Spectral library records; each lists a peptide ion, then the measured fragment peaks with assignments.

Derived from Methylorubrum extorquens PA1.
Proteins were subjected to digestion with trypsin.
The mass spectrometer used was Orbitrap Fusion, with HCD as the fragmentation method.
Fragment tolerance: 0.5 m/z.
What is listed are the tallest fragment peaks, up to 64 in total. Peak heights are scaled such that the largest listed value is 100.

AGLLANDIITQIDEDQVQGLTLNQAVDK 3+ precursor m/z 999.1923
201.3 21
226.0 24
227.2 24
228.2 21
242.3 55 b3
254.1 21
262.1 53 y2
298.1 24
299.2 22
343.1 66
355.3 44 b4
365.3 22
383.2 27
432.3 80 y4
458.3 29
471.3 22
488.2 35
523.1 27
527.6 34
543.3 30
569.6 32
584.8 33
593.7 36
597.0 22
629.4 24
638.4 30 b7-NH3
655.3 26 b7
674.3 100 y6
689.2 43
723.4 31
768.6 34 b8
786.4 25
787.5 72 y7
788.4 27 y7 13C
839.6 27
844.3 26
865.3 29
869.5 36
871.4 27
881.6 61 b9
882.6 31 b9 13C
888.7 87 y8
889.7 39 y8 13C
928.1 22
964.6 31 b10-H2O
971.8 24
975.3 27
982.7 25 b10
991.2 36
994.9 24
1001.6 24 y9
1032.7 26
1058.7 76 y10
1059.6 49 y10 13C
1069.1 22
1076.7 21
1092.8 22
1110.9 21
1111.7 24
1169.8 33
1170.7 46
1186.7 40 y11
1187.9 25 y11 13C
1223.7 32 b12
Assignment confidence: 99%

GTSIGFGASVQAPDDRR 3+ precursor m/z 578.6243
113.2 2
120.2 3 immonium F
131.2 3 a2
155.2 4
159.1 4 b2
173.1 10
175.3 4 y1
183.2 3
195.1 2
200.1 3
201.1 3
210.1 4
228.1 8 b3-H2O
245.7 2
252.2 5
268.2 3
295.1 2
298.4 2
300.9 2
313.1 5
314.1 2
331.2 10 y2
332.4 3
341.2 5
359.3 2 b4
388.0 2
402.2 2
410.0 2
422.5 4
431.2 2
433.1 3
443.3 2
446.4 3 y3
453.2 4
479.1 2
500.3 2
513.1 3
519.9 2
548.2 2
555.8 3
557.0 2
557.8 5 y10(2+)
573.2 3
586.5 39 y11(2+)
587.2 2
630.6 2
634.9 2
640.4 3 y5-H2O
642.3 2
643.0 3
660.1 22 y12(2+)
671.3 2
679.7 6
688.5 100 y13(2+)
689.3 18
719.1 3
722.6 2
744.9 9 y14(2+)
745.6 7
788.6 31 y15(2+)
789.9 3
803.2 2
943.6 3
959.6 2
Assignment confidence: 99%

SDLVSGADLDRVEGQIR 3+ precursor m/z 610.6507
127.1 3
129.2 2
136.2 2
143.2 2
157.0 2 y1-H2O
175.1 4
185.1 6 b2-H2O
201.2 2
203.1 6 b2
213.1 2
244.1 2
258.0 1
288.1 2
316.1 15 b3
317.3 2
355.1 2
369.2 3
387.2 2
403.2 2
414.8 2
429.2 6
430.0 3
445.0 2
473.3 4 y4
482.4 1
487.1 2
502.4 2
518.2 3
543.4 6
544.2 2
571.7 2
581.5 2
600.7 3 y10(2+)
601.7 2
602.5 2
605.2 4
627.0 2
635.8 6
636.6 3
642.3 2
664.9 17 y12(2+)
665.6 6
671.4 2
672.4 2
693.4 2
699.5 3
708.6 100 y13(2+)
709.5 6
728.8 6
730.5 2
741.6 2
749.1 2
750.1 2
758.1 35 y14(2+)
759.0 6
792.6 2
805.7 3
814.6 13 y15(2+)
815.6 3
855.7 2
863.5 1
872.0 2
942.4 2
943.5 2
Assignment confidence: 99%